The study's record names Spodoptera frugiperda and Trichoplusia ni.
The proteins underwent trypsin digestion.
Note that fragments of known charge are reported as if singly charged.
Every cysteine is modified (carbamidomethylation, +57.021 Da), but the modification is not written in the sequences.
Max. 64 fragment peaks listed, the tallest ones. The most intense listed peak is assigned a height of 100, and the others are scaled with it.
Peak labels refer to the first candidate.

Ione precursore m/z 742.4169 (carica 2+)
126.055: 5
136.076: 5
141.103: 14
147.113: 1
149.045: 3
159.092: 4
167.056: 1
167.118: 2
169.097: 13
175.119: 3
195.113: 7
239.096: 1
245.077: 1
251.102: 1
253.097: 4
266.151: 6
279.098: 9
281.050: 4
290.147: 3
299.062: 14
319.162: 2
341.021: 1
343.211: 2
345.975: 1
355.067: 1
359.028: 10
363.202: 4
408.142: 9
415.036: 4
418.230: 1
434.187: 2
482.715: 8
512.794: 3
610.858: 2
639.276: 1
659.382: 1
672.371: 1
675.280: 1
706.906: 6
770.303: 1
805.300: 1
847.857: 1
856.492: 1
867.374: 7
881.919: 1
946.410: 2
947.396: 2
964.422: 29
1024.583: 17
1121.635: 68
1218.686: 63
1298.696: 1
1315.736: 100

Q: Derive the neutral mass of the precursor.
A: Computed: 1482.819 Da. Method: (m/z − 1.00728) × 2.

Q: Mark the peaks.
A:
ion	m/z
a2	141.103
internal-PP-CO	167.118
b2	169.097
y1	175.119
internal-PP	195.113
b3	266.151
y3	343.211
b4	363.202
y10++	512.794
y6	672.371
y14++	706.906
y8	856.492
y10	1024.583
y11	1121.635
y12	1218.686
y13	1315.736

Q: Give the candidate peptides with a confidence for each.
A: APPPPPAIAISEAPR
P(correct): 99%

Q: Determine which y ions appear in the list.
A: y1, y3, y6, y8, y10, y11, y12, y13 and y14.

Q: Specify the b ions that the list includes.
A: b2, b3 and b4.